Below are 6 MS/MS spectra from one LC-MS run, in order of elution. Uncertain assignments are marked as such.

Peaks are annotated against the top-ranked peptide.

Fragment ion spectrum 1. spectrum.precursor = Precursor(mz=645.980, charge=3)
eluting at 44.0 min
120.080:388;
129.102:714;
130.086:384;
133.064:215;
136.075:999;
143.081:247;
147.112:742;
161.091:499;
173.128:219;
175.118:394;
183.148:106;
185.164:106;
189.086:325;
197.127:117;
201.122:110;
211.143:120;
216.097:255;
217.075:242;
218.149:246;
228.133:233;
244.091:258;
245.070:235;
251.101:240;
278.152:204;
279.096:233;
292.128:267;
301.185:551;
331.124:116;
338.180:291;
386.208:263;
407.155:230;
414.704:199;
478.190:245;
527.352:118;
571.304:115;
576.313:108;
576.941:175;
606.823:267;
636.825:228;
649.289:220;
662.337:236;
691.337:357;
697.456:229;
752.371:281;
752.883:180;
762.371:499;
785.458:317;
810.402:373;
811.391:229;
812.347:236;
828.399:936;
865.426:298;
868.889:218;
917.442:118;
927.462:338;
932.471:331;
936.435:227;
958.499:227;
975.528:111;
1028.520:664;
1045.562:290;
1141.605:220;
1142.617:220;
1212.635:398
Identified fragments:
147.11  y1 +K
278.15  y2 +M
576.31  y5 +NLA
691.34  y6 +D
828.40  y7 +H
414.70  y7^2
927.46  y8 +V
1028.52  y9 +T
1141.61  y10 +L
571.30  y10^2
1212.64  y11 +A
606.82  y11^2
917.44  y16^2
189.09  b2 +TS
129.10  y1-H2O
130.09  y1-NH3
662.34  y12-NH3^2
161.09  a2
173.13  int TV-CO
201.12  int TV
216.10  int SQ
228.13  int NL
244.09  int QD
251.10  int DY-CO
279.10  int DY
292.13  int YQ
331.12  int SQD
338.18  int TVH
407.16  int QDY
478.19  int DYQA
136.08  Y immonium
1142.62  y10 iso1
Peptide: TSQDYQALTVHDNLAMK as its M+1 isotope
Estimated confidence: 90%
Theoretical neutral mass: 1933.9204 Da
Species: Homo sapiens
Order not shown by the fragments: Q3-Q6, N13-A15

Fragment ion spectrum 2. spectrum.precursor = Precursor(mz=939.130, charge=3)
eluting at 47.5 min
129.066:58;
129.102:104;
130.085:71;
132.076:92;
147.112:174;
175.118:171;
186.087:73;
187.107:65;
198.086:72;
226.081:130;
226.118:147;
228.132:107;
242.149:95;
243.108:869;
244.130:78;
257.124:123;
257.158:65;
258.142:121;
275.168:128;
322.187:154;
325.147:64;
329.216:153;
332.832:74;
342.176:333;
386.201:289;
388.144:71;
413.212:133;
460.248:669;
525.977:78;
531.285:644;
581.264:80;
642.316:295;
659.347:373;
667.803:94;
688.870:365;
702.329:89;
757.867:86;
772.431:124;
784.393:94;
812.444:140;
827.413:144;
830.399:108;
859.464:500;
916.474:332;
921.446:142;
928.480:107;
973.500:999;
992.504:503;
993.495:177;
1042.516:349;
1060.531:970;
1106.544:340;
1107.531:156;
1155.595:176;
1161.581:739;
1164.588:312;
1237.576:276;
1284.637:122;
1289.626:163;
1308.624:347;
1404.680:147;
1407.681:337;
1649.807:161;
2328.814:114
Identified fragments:
147.11  y1 +K
275.17  y2 +Q
460.25  y4 +GQ
531.29  y5 +A
659.35  y6 +Q
772.43  y7 +L
859.46  y8 +S
916.47  y9 +G
973.50  y10 +G
1060.53  y11 +S
1161.58  y12 +T
1289.63  y13 +Q
830.40  y16^2 +QQN
187.11  b2 +VS
244.13  b3 +G
928.48  b10
1042.52  b11 +N
1155.60  b12 +I
129.10  y1-H2O
130.09  y1-NH3
257.16  y2-H2O
258.14  y2-NH3
386.20  y3-NH3
642.32  y6-NH3
757.87  y15-NH3^2
226.12  b3-H2O
129.07  int AG
186.09  int QG
228.13  int LN
242.15  int LQ
243.11  int QN
257.12  int QQ
388.14  int QGSD
Peptide: VSGLQGSDALNIQQNQTSGGSLQAGQQK as its M+1 isotope
Estimated confidence: 40%
Also possible: VSGLQGSDALNIQ(deam)QNQTSGGSLQAGQQK [25%]; VSGLQGSDALNIQQN(deam)QTSGGSLQAGQQK [20%]; none of these [15%]
Species: Homo sapiens

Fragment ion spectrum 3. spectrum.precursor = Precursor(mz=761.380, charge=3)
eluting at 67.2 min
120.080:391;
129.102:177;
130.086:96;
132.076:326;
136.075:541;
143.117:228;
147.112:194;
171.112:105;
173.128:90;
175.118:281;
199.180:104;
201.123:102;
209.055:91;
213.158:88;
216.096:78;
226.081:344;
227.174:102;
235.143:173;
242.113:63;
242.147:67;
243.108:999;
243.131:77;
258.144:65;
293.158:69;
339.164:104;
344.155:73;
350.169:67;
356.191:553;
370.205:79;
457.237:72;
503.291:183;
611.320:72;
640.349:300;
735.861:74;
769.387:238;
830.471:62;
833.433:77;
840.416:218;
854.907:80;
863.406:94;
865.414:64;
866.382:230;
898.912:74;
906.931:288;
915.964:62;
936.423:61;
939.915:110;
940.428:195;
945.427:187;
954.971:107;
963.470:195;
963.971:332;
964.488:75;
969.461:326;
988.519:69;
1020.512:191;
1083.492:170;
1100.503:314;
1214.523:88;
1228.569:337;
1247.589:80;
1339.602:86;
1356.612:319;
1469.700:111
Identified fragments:
175.12  y1 +R
503.29  y4 +NTL
640.35  y5 +H
769.39  y6 +E
840.42  y7 +A
969.46  y8 +E
1100.50  y9 +M
1228.57  y10 +Q
1356.61  y11 +Q
1469.70  y12 +L
863.41  y14^2 +QQ
906.93  y15^2 +S
963.47  y16^2 +L
243.11  b2 +NQ
356.19  b3 +I
1083.49  y9-NH3
1339.60  y11-NH3
854.91  y14-NH3^2
954.97  y16-NH3^2
226.08  b2-NH3
339.16  b3-NH3
173.13  int LS-CO
199.18  int IL-CO
201.12  int LS
216.10  int SQ
227.17  int IL
242.15  int QI
344.16  int SQQ
370.21  int QQL
457.24  int LSQQ
963.97  y16^2 iso1
Peptide: NQILSQQLQQMEAEHNTLR as its M+1 isotope
Estimated confidence: 90%
Theoretical neutral mass: 2280.1281 Da
Species: Homo sapiens
Order not shown by the fragments: N1-Q2, N16-L18

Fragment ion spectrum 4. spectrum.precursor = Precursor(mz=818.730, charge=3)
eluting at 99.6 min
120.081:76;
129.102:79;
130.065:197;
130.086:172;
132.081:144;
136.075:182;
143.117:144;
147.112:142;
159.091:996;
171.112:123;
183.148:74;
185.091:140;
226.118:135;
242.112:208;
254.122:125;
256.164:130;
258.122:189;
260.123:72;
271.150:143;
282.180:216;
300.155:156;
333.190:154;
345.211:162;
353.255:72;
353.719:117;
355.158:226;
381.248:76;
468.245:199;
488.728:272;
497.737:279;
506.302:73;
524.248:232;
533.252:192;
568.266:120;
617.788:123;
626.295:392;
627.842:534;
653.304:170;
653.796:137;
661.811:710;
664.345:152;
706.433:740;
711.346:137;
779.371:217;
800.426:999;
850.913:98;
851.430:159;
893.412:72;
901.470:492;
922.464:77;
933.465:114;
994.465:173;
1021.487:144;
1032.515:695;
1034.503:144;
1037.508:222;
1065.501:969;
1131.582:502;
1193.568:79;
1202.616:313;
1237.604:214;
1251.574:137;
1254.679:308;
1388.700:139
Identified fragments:
147.11  y1 +K
333.19  y2 +W
800.43  y6
901.47  y7 +T
1032.52  y8 +M
1131.58  y9 +V
1202.62  y10 +A
1388.70  y11 +W
271.15  b2 +NR
664.35  b7
779.37  b8 +D
893.41  b9 +N
994.47  b10 +T
497.74  b10^2
1065.50  b11 +A
533.25  b11^2
1251.57  b12 +W
626.30  b12^2
661.81  b13^2 +A
711.35  b14^2 +V
129.10  y1-H2O
130.09  y1-NH3
1034.50  y19-H2O^2
254.12  b2-NH3
488.73  b10-H2O^2
524.25  b11-H2O^2
617.79  b12-NH3^2
653.30  b13-NH3^2
1037.51  a11
143.12  int AV-CO
171.11  int AV
226.12  int PQ
258.12  int AW
355.16  int PQE
468.25  int PQEL
159.09  W immonium
Peptide: NRPPGAADNTAWAVMTPQELWK as its M+1 isotope
Estimated confidence: 90%
Theoretical neutral mass: 2452.1958 Da
Species: Homo sapiens
Order not shown by the fragments: N1-R2, P3-A7, P17-L20

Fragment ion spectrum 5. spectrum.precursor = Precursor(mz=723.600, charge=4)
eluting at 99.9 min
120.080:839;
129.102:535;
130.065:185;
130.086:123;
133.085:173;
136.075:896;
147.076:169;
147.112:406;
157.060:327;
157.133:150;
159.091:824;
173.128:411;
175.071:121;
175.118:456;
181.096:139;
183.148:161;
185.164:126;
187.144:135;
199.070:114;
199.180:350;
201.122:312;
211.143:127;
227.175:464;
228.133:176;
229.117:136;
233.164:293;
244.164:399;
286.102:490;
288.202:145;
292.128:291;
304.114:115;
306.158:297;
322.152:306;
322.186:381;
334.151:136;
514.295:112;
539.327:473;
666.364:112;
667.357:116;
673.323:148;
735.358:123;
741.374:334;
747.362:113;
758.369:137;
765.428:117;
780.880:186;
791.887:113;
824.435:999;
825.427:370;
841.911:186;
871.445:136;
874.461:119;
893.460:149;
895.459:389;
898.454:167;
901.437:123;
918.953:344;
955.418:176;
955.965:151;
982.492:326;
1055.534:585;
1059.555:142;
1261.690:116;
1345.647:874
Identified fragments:
175.12  y1 +R
322.19  y2 +F
824.44  y6
895.46  y7 +A
982.49  y8 +S
1345.65  y11 +PEH
673.32  y11^2
841.91  y14^2 +THV
898.45  y15^2 +L
1055.53  y18^2 +SLN
175.07  b2 +SS
304.11  b3 +E
157.06  b2-H2O
286.10  b3-H2O
147.08  a2
173.13  int SL-CO
183.15  int PI-CO
201.12  int SL
211.14  int PI
228.13  int LN
292.13  int YQ
120.08  F immonium
136.08  Y immonium
159.09  W immonium
Peptide: SSEWYQSLNLTHVPEHSAPIYEFR as its M+1 isotope
Estimated confidence: 90%
Theoretical neutral mass: 2889.3722 Da
Species: Homo sapiens
Order not shown by the fragments: W4-Q6, S7-N9, T11-V13, P14-H16, P19-E22

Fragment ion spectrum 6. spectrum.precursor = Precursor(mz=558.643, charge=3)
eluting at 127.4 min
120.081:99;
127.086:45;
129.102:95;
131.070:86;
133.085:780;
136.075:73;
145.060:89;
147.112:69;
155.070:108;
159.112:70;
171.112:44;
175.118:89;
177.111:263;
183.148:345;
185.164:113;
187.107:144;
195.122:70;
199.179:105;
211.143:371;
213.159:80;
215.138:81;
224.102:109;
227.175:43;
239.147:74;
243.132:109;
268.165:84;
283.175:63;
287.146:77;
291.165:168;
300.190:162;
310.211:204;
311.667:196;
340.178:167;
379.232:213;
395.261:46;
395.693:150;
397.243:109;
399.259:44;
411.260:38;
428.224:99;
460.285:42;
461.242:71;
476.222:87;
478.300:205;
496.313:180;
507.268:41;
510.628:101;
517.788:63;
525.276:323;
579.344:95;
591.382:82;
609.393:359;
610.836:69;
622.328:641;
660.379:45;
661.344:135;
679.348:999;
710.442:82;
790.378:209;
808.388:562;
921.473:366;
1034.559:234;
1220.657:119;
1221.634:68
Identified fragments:
147.11  y1 +K
291.17  y3 +SG
428.22  y4 +H
525.28  y5 +P
622.33  y6 +P
311.67  y6^2
679.35  y7 +G
340.18  y7^2
808.39  y8 +E
921.47  y9 +L
461.24  y9^2
1034.56  y10 +L
517.79  y10^2
1220.66  y12 +SV
610.84  y12^2
510.63  y15^3 +PLV
145.06  b1 +(carb)-T
129.10  y1-H2O
187.11  y2-NH3
507.27  y5-H2O
661.34  y7-H2O
790.38  y8-H2O
395.69  y8-H2O^2
224.10  b2-H2O
183.15  int PL-CO
185.16  int LV-CO
199.18  int LL-CO
211.14  int PL
213.16  int LV
215.14  int LE-CO
227.18  int LL
243.13  int LE
300.19  int LVS
310.21  int PLV
397.24  int PLVS
399.26  int LVSV
476.22  int PPHSG
496.31  int PLVSV
609.39  int PLVSVL
Peptide: (carb)-TPLVSVLLEGPPHSGK
Estimated confidence: 99%
Theoretical neutral mass: 1672.9148 Da
Species: Homo sapiens
Order not shown by the fragments: P2-V4, S5-V6, S14-G15

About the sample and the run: The analysed material came from Homo sapiens. Sample conditions: run type: fraction series; strain: HEK293; material: cells; dose: 1 mg peptide; fraction: 03. The protease here was trypsin. Fragmented using HCD.